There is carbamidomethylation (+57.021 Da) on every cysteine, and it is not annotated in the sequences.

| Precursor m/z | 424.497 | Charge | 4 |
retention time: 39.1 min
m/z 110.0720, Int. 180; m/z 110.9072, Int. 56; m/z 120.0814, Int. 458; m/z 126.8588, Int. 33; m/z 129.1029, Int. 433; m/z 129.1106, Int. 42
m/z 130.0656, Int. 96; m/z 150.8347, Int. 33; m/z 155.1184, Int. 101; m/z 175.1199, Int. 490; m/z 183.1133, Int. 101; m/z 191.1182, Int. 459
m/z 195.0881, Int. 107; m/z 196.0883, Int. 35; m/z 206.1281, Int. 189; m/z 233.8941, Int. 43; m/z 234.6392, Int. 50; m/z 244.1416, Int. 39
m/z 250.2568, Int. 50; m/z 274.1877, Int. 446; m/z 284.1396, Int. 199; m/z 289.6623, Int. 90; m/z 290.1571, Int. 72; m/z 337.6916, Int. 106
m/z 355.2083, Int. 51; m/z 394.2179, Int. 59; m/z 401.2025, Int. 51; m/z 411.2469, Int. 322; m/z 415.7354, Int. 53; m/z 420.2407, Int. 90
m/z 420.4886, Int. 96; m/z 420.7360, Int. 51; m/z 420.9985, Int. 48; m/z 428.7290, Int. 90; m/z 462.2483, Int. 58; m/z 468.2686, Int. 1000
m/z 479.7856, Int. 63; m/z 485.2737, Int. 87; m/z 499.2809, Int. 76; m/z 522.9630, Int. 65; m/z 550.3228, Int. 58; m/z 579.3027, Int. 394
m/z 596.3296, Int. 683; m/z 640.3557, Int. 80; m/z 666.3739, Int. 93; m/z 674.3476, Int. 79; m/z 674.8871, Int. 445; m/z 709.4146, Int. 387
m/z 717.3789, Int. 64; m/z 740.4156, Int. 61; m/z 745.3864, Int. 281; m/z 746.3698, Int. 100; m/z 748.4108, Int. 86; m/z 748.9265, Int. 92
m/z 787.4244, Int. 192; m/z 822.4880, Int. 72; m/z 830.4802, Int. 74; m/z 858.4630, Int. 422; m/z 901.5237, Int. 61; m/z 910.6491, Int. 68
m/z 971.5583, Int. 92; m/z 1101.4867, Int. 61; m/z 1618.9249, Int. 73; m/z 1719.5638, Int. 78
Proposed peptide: KAFSRPWLLQGHVR (prob. 99%)
Modified residues: none
Formula: C79H123N25O17
Intensity explained: 64%
Bond coverage: 10 of 13
Order taken from the database: S4-W7
Peak labels: {"y1": 175.1199, "y2": 274.1877, "y3": 411.2469, "y3^2": 206.1281, "y4": 468.2686, "y4^2": 234.6392, "y5": 596.3296, "y6": 709.4146, "y6^2": 355.2083, "y7": 822.4880, "y11^2": 674.8871, "y12^2": 748.4108, "y12^3": 499.2809, "y13^3": 522.9630, "b9^2": 550.3228, "y3-NH3": 394.2179, "y5-NH3": 579.3027, "y5-NH3^2": 290.1571, "y11-NH3^2": 666.3739, "b2-NH3": 183.1133, "b7-NH3^2": 428.7290, "b8-NH3^2": 485.2737, "precursor-NH3^4": 420.2407, "internal GH": 195.0881, "internal SR": 244.1416, "internal PW": 284.1396, "internal AFSR": 462.2483, "imm(H)": 110.0720, "imm(F)": 120.0814, "precursor-NH3^4 M+1": 420.4886, "precursor-NH3^4 M+2": 420.7360}

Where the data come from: Origin (species): Homo sapiens. MS2 fragmentation method: HCD.